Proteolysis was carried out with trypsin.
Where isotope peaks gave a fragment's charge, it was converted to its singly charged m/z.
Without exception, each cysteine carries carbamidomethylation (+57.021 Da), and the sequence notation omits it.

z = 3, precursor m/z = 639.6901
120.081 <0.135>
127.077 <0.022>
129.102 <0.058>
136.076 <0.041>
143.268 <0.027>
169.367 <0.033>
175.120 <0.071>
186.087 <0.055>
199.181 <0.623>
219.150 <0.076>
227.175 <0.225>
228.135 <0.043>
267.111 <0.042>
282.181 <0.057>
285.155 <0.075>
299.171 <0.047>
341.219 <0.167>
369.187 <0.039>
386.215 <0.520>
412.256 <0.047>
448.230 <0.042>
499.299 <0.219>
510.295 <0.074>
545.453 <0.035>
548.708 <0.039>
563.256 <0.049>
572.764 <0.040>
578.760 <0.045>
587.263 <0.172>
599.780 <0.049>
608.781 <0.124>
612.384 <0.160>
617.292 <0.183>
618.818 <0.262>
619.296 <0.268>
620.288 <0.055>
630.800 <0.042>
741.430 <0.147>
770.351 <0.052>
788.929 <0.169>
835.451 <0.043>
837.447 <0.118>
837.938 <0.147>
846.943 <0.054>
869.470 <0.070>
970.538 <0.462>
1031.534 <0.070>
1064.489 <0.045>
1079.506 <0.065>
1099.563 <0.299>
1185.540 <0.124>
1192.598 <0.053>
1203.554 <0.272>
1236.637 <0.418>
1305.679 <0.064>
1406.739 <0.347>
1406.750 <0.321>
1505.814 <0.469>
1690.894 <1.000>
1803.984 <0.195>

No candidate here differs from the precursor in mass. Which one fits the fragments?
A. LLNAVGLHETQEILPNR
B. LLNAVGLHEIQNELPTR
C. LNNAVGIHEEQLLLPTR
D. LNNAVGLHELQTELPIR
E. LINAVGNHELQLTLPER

A, sequence LLNAVGLHETQEILPNR.

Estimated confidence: firm
What each peak is: 175.12 y1; 186.09 int. NA; 199.18 a2; 227.18 b2; 228.14 int. LN; 267.11 int. HE; 285.16 int. NAV; 299.17 int. LNA; 341.22 b3; 369.19 y3-17; 386.22 y3; 412.26 b4; 499.30 y4; 612.38 y5; 618.82 y10^2; 741.43 y6; 788.93 y14^2; 837.45 y15-17^2; 970.54 y8; 1099.56 y9; 1236.64 y10; 1305.68 b12; 1406.74 y12; 1505.81 y13; 1690.89 y15; 1803.98 y16